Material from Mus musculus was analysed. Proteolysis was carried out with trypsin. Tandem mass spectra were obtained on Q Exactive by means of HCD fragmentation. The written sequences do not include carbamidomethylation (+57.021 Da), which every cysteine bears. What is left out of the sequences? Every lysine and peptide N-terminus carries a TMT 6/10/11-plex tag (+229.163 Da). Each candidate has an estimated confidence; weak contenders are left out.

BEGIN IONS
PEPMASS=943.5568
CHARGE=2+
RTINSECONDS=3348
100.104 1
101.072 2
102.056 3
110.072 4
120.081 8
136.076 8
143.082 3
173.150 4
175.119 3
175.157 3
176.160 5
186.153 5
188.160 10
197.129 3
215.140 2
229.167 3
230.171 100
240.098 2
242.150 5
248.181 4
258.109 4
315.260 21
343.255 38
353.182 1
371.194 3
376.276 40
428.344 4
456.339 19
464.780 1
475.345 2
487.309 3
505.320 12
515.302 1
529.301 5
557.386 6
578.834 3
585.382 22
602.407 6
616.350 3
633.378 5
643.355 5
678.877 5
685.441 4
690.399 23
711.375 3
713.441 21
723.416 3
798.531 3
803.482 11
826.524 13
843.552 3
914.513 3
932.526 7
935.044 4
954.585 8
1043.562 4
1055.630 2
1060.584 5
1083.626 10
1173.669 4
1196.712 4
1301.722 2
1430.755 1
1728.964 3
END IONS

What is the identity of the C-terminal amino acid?
Lysine (K).

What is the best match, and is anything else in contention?
LLEQLQEIGQEK, very high

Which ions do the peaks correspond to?
y1 = 376.276, y2 = 505.320, y3 = 633.378, y4 = 690.399, y5 = 803.482, y6 = 932.526, y7 = 1060.584, y8 = 1173.669, y9 = 1301.722, b1 = 343.255, b2 = 456.339, b3 = 585.382, b4 = 713.441, b5 = 826.524, b6 = 954.585, b7 = 1083.626, b8 = 1196.712, y2-H2O = 487.309, y3-NH3 = 616.350, y6-H2O = 914.513, y7-NH3 = 1043.562, a1 = 315.260, a2 = 428.344, a3 = 557.386, a4 = 685.441, a5 = 798.531, a7 = 1055.630, parent-NH3^2 = 935.044, EQ-H2O internal = 240.098, QL internal = 242.150, EQ internal = 258.109, LEQ-H2O internal = 353.182, LEQ internal = 371.194, immonium Q = 101.072, immonium E = 102.056, cleaved tag = 230.171